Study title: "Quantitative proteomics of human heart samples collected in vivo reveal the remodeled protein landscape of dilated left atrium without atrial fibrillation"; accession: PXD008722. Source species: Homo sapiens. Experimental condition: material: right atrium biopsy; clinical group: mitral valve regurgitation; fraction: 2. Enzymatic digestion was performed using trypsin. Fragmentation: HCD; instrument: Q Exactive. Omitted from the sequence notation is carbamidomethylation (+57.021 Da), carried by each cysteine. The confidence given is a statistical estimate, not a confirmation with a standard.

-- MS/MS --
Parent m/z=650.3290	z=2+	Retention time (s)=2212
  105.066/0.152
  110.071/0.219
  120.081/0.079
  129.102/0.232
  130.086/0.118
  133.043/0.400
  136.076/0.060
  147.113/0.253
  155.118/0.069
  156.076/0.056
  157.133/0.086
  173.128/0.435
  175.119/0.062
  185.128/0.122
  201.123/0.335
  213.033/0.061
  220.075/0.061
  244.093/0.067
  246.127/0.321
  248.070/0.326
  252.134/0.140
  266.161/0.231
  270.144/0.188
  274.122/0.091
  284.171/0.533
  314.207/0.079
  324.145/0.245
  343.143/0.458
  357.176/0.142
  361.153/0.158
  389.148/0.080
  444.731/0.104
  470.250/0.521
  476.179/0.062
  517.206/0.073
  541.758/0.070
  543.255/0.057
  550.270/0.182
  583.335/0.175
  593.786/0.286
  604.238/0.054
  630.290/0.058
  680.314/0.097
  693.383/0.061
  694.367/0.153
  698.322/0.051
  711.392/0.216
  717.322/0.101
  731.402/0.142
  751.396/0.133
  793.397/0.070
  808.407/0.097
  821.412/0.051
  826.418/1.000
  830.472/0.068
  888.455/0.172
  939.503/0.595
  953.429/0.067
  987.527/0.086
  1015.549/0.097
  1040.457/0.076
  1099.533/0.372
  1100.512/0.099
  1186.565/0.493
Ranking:
  ISCIDQIWHK (confidence 0.99)
Modified residues: only the fixed ones | Molecular formula: C58H90N16O16S | Theoretical neutral mass: 1298.6441 Da | Bond coverage: 9 of 9 | Source protein: Nebulin-related-anchoring protein (NRAP, Q86VF7) | Organism: Homo sapiens | Observed mass: 1298.643 Da
Peak assignments:
mz,ion
110.071,imm(H)
129.102,y1-18
130.086,y1-17
133.043,imm(C(cam))
147.113,y1
173.128,a2
201.123,b2
220.075,int SC-28
244.093,int DQ
246.127,int CI-28
248.070,int SC
266.161,y2-18
274.122,int CI
284.171,y2
324.145,int WH
343.143,b3-18
357.176,int IDQ
361.153,b3
389.148,int CID
470.250,y3
476.179,int SCID
517.206,int CIDQ
541.758,y8-17^2
543.255,int DQIW
550.270,y8^2
583.335,y4
593.786,y9^2
694.367,y5-17
711.392,y5
717.322,b6
808.407,y6-18
826.418,y6
939.503,y7
1099.533,y8
1186.565,y9
Another precursor seems to contribute: TVIVHGFTLGEK, 2+, precursor 650.87. Ions: b3 314.207, y7 751.396, y8 888.455, y9 987.527